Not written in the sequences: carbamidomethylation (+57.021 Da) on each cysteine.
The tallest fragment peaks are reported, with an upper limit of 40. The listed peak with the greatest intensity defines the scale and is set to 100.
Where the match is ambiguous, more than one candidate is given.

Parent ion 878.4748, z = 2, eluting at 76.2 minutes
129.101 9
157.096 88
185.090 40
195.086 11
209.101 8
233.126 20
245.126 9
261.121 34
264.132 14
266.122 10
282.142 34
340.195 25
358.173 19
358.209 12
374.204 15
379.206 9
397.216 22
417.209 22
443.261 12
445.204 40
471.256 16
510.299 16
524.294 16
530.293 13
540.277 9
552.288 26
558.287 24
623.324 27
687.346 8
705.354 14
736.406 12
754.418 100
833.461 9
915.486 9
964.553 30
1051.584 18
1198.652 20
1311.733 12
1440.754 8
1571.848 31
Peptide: SPPYIFSPIPFLGHAI (99%)
Modified residues: none; Molecular formula: C88H126N18O20; Calculated monoisotopic mass: 1754.9396 Da; Precursor error: -2.6 ppm; Bond coverage: 10 of 15; Precursor neutral mass: 1754.935 Da; Stretches of unproven order: S1-P2, P8-I9, P10-F11, H14-I16
Annotation: 157.096 (a2), 185.090 (b2), 195.086 (internal GH), 209.101 (internal HA), 233.126 (internal PY-CO), 245.126 (internal PF), 261.121 (internal PY), 264.132 (b3-H2O), 266.122 (internal GHA), 282.142 (b3), 340.195 (y3), 358.173 (internal PPY), 358.209 (internal IPF), 374.204 (internal PYI), 379.206 (y4-H2O), 397.216 (y4), 417.209 (a4), 445.204 (b4), 471.256 (internal PPYI), 510.299 (y5), 530.293 (a5), 540.277 (b5-H2O), 552.288 (internal PFLGH), 558.287 (b5), 623.324 (internal PFLGHA), 687.346 (b6-H2O), 705.354 (b6), 754.418 (y7), 964.553 (y9), 1051.584 (y10), 1198.652 (y11), 1311.733 (y12), 1571.848 (y14)

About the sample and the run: Source species: Homo sapiens. Recorded for this sample: clinical group: histologically normal; time: fetal; material: liver; extract: basic reversed-phase peptide fractionation; method: basic reversed-phase fractionation, LTQ Orbitrap Elite; fraction: 04. The fragments were produced by HCD.